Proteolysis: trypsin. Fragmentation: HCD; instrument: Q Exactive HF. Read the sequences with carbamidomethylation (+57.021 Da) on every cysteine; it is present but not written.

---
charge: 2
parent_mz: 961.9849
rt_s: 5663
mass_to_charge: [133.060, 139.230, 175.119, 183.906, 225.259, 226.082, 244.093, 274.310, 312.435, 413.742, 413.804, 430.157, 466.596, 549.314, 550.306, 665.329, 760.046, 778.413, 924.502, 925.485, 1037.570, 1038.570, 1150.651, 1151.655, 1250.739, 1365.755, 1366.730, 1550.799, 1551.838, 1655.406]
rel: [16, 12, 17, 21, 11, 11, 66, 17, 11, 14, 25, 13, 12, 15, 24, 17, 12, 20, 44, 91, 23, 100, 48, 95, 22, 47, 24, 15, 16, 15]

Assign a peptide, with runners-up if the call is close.
DQEGQDVLLFIDN(deam)IFR [90%]

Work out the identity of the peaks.
175.119 -> y1+; 550.306 -> y4+; 665.329 -> y5+; 778.413 -> y6+; 925.485 -> y7+; 1038.570 -> y8+; 1151.655 -> y9+; 1250.739 -> y10+; 1365.755 -> y11+; 1550.799 -> y13+; 244.093 -> b2+; 430.157 -> b4+; 226.082 -> b2-H2O+

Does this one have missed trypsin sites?
No, none.